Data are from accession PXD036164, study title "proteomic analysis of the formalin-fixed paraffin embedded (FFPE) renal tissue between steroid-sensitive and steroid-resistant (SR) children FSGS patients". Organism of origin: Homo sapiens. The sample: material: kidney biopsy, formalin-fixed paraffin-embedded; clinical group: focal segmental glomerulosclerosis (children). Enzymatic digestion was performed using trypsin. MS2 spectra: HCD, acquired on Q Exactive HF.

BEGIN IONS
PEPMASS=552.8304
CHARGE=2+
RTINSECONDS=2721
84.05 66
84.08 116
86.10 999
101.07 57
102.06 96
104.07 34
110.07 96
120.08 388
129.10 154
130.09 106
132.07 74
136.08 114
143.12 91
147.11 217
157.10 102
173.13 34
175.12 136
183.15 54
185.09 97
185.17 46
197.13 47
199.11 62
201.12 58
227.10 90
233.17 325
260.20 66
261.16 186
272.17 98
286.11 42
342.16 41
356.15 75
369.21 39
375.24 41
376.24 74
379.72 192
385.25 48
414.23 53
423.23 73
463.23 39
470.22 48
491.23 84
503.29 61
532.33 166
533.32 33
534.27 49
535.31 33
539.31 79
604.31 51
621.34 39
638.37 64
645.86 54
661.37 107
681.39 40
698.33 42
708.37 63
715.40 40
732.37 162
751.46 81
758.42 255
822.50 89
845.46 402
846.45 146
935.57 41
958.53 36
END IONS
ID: [Gln->pyro-Glu]-QLEHLQLLK
Reliability: 0.75
Peak labels:
mz,ion
84.05,a1
84.08,imm(K-NH3)
86.10,imm(L/I)
101.07,imm(Q)
102.06,imm(E)
110.07,imm(H)
129.10,y1-H2O
130.09,y1-NH3
147.11,y1
197.13,a2
260.20,y2
376.24,y6²⁺
414.23,b7-H2O²⁺
423.23,b7²⁺
491.23,b4
604.31,b5
732.37,b6
845.46,b7
958.53,b8